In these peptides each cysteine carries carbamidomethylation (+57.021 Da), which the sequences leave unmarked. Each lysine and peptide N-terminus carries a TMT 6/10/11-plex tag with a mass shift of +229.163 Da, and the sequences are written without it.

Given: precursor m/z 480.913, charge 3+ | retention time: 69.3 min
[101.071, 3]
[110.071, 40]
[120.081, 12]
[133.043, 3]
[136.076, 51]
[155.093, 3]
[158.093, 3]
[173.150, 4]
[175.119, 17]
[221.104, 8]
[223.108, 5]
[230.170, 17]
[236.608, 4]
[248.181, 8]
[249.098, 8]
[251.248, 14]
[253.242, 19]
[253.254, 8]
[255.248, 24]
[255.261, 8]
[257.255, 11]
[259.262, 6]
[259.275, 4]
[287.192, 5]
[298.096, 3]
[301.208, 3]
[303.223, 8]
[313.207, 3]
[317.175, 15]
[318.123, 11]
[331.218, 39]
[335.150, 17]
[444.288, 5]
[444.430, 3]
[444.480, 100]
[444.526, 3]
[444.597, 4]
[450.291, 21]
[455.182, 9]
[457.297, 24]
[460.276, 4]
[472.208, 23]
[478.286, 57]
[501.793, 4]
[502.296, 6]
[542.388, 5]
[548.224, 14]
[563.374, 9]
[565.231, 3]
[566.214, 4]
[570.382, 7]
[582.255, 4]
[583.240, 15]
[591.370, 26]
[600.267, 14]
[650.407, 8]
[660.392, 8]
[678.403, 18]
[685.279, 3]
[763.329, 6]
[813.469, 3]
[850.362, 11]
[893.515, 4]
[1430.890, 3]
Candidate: TFLSYQHCR (prob. 99%)
Monoisotopic mass: 1439.7183 Da
Explained intensity: 57%
Backbone bonds with an ion: 8 of 8
Residues the ladder does not order: none
What each peak is:
mz,ion
101.071,Imm-Q
110.071,Imm-H
120.081,Imm-F
133.043,Imm-C(cam)
136.076,Imm-Y
158.093,y1-NH3
175.119,y1
230.170,tag ion
236.608,y3 2+
298.096,int(HC)
303.223,a1
318.123,y2-NH3
331.218,b1
335.150,y2
450.291,a2
455.182,y3-NH3
460.276,b2-H2O
472.208,y3
478.286,b2
563.374,a3
582.255,y4-H2O
583.240,y4-NH3
591.370,b3
600.267,y4
650.407,a4
660.392,b4-H2O
678.403,b4
763.329,y5
850.362,y6

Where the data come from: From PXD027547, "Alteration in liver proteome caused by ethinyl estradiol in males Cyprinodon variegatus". This sample is of Cyprinodon variegatus origin. Sample details: run type: fraction series; material: liver; sex: male; TMT mix: 5 ethinyl estradiol 100 ng/L pools and 5 solvent control (DMSO) pools; time: 7 days exposure. Digestion enzyme: trypsin. What were the spectra measured on? LTQ Orbitrap Elite.